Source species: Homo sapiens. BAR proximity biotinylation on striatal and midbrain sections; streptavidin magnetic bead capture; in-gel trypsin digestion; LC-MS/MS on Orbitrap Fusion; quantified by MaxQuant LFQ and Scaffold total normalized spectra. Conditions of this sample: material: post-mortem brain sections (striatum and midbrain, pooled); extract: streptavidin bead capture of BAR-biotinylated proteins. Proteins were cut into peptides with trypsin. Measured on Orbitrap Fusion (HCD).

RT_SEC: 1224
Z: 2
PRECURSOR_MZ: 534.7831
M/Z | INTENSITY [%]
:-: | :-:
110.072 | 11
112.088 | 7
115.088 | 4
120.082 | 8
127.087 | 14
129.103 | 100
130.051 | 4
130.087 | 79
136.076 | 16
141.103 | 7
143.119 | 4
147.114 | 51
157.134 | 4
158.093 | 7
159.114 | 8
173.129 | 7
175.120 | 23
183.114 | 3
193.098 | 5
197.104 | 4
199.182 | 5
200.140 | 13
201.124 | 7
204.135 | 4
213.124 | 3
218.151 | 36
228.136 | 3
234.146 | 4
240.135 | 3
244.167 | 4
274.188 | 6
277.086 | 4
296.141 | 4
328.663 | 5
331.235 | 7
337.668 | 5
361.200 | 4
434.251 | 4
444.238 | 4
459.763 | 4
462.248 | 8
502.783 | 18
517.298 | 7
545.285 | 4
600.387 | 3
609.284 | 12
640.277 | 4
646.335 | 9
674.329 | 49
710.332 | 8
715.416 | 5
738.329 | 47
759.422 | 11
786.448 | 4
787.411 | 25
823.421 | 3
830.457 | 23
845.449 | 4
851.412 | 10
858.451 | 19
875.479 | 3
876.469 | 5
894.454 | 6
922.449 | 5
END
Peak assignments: 112.088 (Imm-R-NH3) | 120.082 (Imm-F) | 129.103 (y1-H2O) | 130.087 (y1-NH3) | 147.114 (y1) | 200.140 (y2-H2O) | 201.124 (y2-NH3) | 218.151 (y2) | 296.141 (b4-H2O^2) | 331.235 (y3) | 361.200 (b2) | 434.251 (a3) | 444.238 (b3-H2O) | 462.248 (b3) | 502.783 (parent-CH4SO^2) | 545.285 (b4-CH4SO) | 609.284 (b4) | 674.329 (b5-CH4SO) | 710.332 (a5) | 738.329 (b5) | 787.411 (b6-CH4SO) | 823.421 (a6) | 851.412 (b6) | 858.451 (b7-CH4SO) | 894.454 (a7) | 922.449 (b7)
Interpretation: (+57.02)-RFTM(+15.99)ELAK
Est. probability: 75%
Precursor neutral mass: 1067.552 Da